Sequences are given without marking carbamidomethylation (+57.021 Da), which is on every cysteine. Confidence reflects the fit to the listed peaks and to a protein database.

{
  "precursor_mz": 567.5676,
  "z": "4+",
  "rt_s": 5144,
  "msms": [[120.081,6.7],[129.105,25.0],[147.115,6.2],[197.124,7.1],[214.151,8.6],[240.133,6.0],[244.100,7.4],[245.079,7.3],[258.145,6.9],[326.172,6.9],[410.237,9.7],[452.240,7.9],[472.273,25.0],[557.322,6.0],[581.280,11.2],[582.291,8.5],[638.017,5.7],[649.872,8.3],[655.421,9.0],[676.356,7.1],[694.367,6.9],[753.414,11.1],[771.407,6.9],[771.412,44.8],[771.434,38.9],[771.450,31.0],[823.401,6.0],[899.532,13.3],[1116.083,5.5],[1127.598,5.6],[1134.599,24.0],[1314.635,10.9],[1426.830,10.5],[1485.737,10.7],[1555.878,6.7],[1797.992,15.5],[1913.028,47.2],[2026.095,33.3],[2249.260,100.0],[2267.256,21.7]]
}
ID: QLLDEIEKGTQLKPTTPVEK
Estimated confidence: 99%
Also possible: n/a
Mods: none | Theoretical neutral mass: 2266.2420 Da | Error: -0.3 ppm | Matched intensity: 44% | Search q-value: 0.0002 | Protein: Beta thymosin (D915_002042, A0A4E0RL21) | Protein positions: 47-66
Labelled peaks: {"y17+": 1913.028, "y7+": 771.434, "y18+": 2026.095, "y4+": 472.273, "parent+": 2267.256, "y16+": 1797.992, "y8+": 899.532, "y7-H2O+": 753.414, "y13+": 1426.830, "a2+": 214.151, "y12++": 649.872, "b12-NH3++": 676.356, "b6-H2O+": 694.367, "y2-H2O+": 258.145, "internal PVE": 326.172, "y14+": 1555.878, "y1+": 147.115, "b10+": 1127.598}

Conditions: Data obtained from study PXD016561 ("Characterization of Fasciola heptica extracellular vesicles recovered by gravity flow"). The sample was obtained from Fasciola hepatica. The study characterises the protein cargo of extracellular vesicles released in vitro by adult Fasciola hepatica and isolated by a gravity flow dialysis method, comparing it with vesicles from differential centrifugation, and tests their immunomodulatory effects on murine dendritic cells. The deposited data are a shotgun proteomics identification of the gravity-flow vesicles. Experimental condition: material: extracellular vesicles from excretory-secretory products; time: adult stage, 5 h culture; extract: gravity flow dialysis isolation. Cleavage enzyme: trypsin.